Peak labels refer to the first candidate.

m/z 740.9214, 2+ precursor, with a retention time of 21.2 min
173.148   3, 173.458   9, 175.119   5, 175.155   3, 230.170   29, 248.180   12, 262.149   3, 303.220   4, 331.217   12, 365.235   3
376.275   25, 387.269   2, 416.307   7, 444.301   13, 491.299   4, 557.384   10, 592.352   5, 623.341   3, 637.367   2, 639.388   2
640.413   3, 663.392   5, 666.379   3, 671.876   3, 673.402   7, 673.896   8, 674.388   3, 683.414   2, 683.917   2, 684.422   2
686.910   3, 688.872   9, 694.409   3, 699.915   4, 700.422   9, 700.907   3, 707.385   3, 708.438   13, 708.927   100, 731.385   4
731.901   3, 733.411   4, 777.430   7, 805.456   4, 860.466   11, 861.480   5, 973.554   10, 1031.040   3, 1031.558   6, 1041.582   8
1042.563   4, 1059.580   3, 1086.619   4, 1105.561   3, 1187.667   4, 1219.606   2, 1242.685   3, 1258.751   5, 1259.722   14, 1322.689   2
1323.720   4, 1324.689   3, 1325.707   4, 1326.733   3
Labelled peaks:
y1 +K(tmt) 376.275
y2 +D 491.299
y3 +T 592.352
y4 +A 663.392
y5 +N 777.430
b1 +(tmt)-T 331.217
b2 +I 444.301
b3 +L 557.384
b8 1105.561
y6-CH4SO 860.466
y7-CH4SO 973.554
a1 303.220
a2 416.307
parent-CH4SO^2 708.927
whole tag 230.170
Matches:
#1 (tmt)-TILM(ox)NATDK(tmt) | 0.90
Elemental formula: C58[13C]8H115N13[15N]2O20S
Mass error: -6.1 ppm
Bonds covered: 8 of 8
Residues the ladder does not order: none

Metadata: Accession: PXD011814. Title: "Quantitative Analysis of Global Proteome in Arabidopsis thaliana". Organism: Arabidopsis thaliana. Liquid nitrogen grinding, urea lysis, TCA precipitation, trypsin digestion, TMT 6-plex labelling, high pH RP-HPLC into 18 fractions, nanoLC-MS/MS on Q Exactive with EASY-nLC 1000. Sample details: material: seedling. Digestion was done with trypsin. The instrument in this experiment was Q Exactive; ions were fragmented by HCD.